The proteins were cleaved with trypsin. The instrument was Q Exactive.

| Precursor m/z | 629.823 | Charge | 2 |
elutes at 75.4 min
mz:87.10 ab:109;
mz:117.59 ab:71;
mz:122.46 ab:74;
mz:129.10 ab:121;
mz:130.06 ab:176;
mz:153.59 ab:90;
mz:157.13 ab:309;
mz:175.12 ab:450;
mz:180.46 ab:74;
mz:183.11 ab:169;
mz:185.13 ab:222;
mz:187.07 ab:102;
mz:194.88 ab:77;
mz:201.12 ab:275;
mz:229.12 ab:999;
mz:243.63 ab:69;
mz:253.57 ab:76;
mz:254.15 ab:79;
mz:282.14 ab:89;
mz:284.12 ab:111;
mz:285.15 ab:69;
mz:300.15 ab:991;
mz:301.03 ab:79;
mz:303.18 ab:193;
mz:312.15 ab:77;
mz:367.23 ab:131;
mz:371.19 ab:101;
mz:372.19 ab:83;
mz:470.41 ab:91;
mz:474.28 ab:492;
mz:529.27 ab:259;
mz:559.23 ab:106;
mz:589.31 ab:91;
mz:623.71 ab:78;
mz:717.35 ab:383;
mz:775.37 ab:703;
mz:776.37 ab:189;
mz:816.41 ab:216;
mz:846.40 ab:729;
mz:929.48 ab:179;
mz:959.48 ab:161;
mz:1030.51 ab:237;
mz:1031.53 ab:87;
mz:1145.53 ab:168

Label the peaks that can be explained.
175.12 y1 +R; 474.28 y3 +WL; 775.37 y6 +GED; 846.40 y7 +A; 229.12 b2 +LD; 300.15 b3 +A; 282.14 b3-H2O; 201.12 a2; 157.13 int. AL-CO; 185.13 int. AL; 187.07 int. DA; 371.19 int. DALA

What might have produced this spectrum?
LDALAGEDWLR, 99%

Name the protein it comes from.
Putative Na+/H+ antiporter (NITMOv2_2038, A0A0K2GBY3), residues 438 to 448.

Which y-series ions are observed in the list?
y1, y3, y6 and y7.

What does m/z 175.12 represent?
The peak at m/z 175.12 is y1: the last residue (R), charge 1+.

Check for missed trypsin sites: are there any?
The peptide contains none.